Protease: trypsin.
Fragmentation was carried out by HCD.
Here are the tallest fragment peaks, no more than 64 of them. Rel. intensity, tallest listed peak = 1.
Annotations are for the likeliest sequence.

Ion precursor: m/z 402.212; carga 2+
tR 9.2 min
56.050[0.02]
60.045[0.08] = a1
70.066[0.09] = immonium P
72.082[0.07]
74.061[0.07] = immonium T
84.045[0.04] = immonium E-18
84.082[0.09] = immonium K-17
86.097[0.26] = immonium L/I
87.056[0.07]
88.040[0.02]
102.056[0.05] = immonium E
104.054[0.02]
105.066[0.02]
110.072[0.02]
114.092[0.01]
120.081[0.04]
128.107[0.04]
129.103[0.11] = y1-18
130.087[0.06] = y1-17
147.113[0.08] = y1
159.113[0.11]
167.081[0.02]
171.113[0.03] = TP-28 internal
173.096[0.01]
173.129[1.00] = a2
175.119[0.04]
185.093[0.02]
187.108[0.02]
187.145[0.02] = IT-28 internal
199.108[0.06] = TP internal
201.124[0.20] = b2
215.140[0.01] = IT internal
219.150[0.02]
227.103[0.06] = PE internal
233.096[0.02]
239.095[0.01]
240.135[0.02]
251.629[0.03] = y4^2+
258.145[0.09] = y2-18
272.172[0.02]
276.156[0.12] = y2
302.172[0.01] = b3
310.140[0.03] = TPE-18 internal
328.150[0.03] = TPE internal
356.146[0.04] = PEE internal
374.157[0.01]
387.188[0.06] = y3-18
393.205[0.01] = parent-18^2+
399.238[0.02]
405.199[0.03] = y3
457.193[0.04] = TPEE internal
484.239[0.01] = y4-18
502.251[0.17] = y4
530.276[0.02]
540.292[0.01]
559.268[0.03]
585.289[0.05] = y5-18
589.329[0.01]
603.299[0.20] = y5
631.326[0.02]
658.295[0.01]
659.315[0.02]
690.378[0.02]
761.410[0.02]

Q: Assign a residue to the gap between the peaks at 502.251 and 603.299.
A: A gap of 101.048 fits threonine (T), residue mass 101.048.

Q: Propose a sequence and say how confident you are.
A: SITPEEK (0.99)

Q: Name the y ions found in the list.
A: y1, y2, y3, y4 and y5.

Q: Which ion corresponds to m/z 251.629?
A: It is y4^2+ at m/z 251.629: the last 4 residues (PEEK), charge 2+.